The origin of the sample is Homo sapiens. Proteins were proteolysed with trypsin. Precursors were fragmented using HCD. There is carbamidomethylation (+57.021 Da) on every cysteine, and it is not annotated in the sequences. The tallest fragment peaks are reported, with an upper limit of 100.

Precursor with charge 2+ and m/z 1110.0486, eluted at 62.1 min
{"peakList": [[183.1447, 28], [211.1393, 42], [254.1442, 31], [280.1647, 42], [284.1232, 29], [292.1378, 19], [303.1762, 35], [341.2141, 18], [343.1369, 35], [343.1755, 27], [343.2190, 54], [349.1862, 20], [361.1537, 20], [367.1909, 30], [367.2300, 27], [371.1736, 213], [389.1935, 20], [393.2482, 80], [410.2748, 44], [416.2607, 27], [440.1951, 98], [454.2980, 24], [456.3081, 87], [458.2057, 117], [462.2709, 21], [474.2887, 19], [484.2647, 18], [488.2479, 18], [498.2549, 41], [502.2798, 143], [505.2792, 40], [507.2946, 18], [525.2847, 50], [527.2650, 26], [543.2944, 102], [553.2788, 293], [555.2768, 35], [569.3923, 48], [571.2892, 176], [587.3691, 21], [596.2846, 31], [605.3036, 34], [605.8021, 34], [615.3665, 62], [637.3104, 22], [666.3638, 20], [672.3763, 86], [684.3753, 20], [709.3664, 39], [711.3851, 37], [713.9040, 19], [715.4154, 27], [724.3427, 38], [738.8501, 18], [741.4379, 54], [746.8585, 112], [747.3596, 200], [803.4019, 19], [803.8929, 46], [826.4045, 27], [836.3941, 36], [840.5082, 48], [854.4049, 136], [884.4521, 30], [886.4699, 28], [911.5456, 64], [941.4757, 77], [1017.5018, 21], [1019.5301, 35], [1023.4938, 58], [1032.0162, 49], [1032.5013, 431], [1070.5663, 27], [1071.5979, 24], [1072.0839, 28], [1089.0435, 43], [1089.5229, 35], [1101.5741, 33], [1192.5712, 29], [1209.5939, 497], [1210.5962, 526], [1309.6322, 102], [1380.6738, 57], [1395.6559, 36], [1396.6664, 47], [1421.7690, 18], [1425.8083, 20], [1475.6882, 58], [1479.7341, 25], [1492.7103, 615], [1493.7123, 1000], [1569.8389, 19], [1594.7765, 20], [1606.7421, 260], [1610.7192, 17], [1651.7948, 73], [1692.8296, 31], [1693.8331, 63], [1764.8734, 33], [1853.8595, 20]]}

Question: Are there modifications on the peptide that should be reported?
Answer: Yes; carbamylation on the N-terminus.

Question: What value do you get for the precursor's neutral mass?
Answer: 2218.083 Da, i.e. (m/z − 1.00728) × 2.

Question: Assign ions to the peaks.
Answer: int. PGE at 284.1232, y2 at 303.1762, int. LCS at 361.1537, b3 at 367.2300, int. PLC at 371.1736, y3 at 416.2607, int. PLCS at 458.2057, b4 at 527.2650, int. PLCSL at 571.2892, b5-H2O at 596.2846, y11^2 at 605.3036, y11^2 iso1 at 605.8021, y5 at 672.3763, b6-H2O at 709.3664, y14^2 at 746.8585, y14^2 iso1 at 747.3596, y15^2 at 803.4019, y7 at 884.4521, y8 at 941.4757, y19-NH3^2 at 1023.4938, y11-NH3 at 1192.5712, y11 at 1209.5939, y11 iso1 at 1210.5962, y13 at 1395.6559, y13 iso1 at 1396.6664, y14-NH3 at 1475.6882, y14 at 1492.7103, y14 iso1 at 1493.7123, y16 at 1692.8296, y16 iso1 at 1693.8331

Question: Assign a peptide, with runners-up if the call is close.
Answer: (carb)-LPLCSLPGEPGNGPDQQLQR (confidence 0.99)

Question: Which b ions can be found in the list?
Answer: b3 and b4.